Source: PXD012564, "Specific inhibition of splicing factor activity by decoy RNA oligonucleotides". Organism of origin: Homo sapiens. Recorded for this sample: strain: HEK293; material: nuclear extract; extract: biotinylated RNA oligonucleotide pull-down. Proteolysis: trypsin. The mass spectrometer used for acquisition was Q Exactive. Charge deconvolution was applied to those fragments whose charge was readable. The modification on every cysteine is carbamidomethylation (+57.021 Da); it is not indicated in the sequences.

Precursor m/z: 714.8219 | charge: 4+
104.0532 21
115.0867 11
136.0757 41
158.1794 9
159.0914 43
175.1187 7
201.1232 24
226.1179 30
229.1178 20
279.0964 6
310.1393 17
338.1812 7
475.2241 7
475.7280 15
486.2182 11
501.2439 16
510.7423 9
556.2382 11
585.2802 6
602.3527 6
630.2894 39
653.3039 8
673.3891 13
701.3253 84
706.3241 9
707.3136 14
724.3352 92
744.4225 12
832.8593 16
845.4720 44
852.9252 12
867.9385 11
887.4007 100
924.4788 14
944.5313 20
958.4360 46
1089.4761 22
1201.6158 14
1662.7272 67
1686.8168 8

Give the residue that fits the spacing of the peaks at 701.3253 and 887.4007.
The gap amounts to 186.0754; the matching residue is tryptophan (W) at residue mass 186.0793.

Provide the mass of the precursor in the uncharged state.
2855.258 Da, the result of (m/z minus 1.00728) times 4.

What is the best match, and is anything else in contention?
QSHAASAAPQASSPPDYTMAWAEYYR
How sure: secure

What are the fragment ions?
y(6) (887.4007) | b(8) (724.3352) | y(5) (701.3253) | y(13) (1662.7272) | y(7) (958.4360) | immonium W (159.0914) | immonium Y (136.0757) | y(4) (630.2894) | internal-PQ (226.1179) | y(8) (1089.4761) | immonium M (104.0532) | internal-PPD (310.1393) | y(3) (501.2439) | b(8)-NH3 (707.3136) | b(11)++ (510.7423) | b(8)-H2O (706.3241) | b(7) (653.3039) | y(2) (338.1812) | b(10)++ (475.2241) | y(1) (175.1187) | internal-DY (279.0964)

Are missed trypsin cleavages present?
The peptide contains none.

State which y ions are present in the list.
y1, y2, y3, y4, y5, y6, y7, y8 and y13.